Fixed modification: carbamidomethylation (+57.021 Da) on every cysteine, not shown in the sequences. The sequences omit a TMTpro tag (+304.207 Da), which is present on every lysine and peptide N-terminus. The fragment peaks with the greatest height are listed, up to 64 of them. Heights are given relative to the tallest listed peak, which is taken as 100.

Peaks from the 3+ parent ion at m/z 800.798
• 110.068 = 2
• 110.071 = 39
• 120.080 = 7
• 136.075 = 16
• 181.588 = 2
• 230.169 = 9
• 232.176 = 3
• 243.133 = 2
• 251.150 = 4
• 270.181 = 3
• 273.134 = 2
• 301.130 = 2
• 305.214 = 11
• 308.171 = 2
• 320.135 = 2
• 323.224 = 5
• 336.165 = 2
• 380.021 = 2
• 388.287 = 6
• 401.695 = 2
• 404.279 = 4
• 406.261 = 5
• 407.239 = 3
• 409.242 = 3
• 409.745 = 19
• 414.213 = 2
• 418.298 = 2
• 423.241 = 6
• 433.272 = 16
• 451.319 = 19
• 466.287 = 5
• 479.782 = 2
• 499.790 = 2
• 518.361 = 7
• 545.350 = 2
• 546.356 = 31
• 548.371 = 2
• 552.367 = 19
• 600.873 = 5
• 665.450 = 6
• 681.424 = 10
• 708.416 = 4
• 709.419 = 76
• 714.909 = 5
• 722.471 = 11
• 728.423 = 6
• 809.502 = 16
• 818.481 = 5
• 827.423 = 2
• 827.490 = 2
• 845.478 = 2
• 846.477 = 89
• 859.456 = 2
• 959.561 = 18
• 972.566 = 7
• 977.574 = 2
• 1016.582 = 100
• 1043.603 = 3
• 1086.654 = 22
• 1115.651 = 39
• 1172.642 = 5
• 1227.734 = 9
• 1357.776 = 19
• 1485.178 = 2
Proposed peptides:
1. QLYHLGVIEAYSGLTK, probability 0.99
Modified residues: only the fixed ones | Elemental formula: C99[13C]14H180N22[15N]4O30 | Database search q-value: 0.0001
Annotated peaks: 451.319 [y1], 552.367 [y2], 665.450 [y3], 722.471 [y4], 809.502 [y5], 972.566 [y6], 1043.603 [y7], 1172.642 [y8], 433.272 [b1], 546.356 [b2], 709.419 [b3], 846.477 [b4], 959.561 [b5], 1016.582 [b6], 1115.651 [b7], 1357.776 [b9], 714.909 [b10²⁺], 499.790 [b6-H2O²⁺], 859.456 [b13-H2O²⁺], 518.361 [a2], 681.424 [a3], 818.481 [a4], 243.133 [IE internal], 251.150 [HL internal], 270.181 [LGV internal], 273.134 [YH-CO internal], 301.130 [YH internal], 308.171 [HLG internal], 407.239 [HLGV internal], 414.213 [LYH internal], 110.071 [imm. H], 136.075 [imm. Y], 305.214 [tag ion]

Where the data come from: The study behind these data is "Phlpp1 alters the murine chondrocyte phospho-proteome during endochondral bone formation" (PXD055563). The sample under study is from Mus musculus. The digesting enzyme was trypsin. Spectrometer: Orbitrap Fusion Lumos.